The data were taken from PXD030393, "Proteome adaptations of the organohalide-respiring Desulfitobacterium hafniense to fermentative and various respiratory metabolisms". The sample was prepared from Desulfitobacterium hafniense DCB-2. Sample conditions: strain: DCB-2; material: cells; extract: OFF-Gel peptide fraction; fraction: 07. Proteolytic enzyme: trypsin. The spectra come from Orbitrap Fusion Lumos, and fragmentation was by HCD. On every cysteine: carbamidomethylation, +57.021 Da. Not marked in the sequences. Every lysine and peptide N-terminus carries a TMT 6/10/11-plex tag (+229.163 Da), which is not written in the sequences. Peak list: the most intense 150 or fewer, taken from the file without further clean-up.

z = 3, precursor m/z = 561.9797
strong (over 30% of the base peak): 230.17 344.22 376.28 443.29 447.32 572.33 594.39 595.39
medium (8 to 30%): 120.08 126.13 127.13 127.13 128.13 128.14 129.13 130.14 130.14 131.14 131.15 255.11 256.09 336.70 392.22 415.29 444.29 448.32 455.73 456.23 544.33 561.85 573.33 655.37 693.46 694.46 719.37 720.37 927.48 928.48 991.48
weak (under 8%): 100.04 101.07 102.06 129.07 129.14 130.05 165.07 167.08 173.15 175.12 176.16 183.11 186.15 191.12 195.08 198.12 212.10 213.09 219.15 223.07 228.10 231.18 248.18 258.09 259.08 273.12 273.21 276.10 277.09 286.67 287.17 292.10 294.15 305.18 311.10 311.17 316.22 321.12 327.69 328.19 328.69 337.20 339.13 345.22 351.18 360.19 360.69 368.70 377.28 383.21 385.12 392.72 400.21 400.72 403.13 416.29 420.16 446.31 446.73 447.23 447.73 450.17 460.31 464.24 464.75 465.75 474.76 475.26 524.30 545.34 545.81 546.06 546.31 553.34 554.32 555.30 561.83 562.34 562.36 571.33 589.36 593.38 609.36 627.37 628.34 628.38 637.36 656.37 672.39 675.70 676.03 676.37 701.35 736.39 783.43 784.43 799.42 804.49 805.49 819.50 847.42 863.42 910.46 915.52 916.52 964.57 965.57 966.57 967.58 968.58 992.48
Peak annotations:
376.28 y1
447.32 y2
594.39 y3
693.46 y4
344.22 b1
443.29 b2
572.33 b3
863.42 b5
991.48 b6
804.49 y5-NH3
554.32 b3-H2O
555.30 b3-NH3
316.22 a1
415.29 a2
544.33 a3
292.10 internal M[Dioxidation]Q
420.16 internal M[Dioxidation]QQ
101.07 immonium Q
102.06 immonium E
120.08 immonium F
230.17 intact tag
126.13 reporter
127.13 reporter
127.13 reporter
128.13 reporter
128.14 reporter
129.13 reporter
129.14 reporter
130.14 reporter
130.14 reporter
131.14 reporter
131.15 reporter
231.18 intact tag+i
345.22 b1+i
377.28 y1+i
416.29 a2+i
444.29 b2+i
448.32 y2+i
545.34 a3+i
573.33 b3+i
595.39 y3+i
694.46 y4+i
805.49 y5-NH3+i
992.48 b6+i
Putative peptide: NVEM[Dioxidation]QQVFAK (prob. 0.90)
Mods: dioxidation on M4 | Formula: C68[13C]8H124N16[15N]2O22S | Theoretical neutral mass: 1682.9067 Da | Share of listed intensity explained: 66% | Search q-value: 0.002 | From protein: Rubrerythrin (Dhaf_2235, B8FSQ7) | Protein's organism: Desulfitobacterium hafniense | Measured neutral mass: 1682.917 Da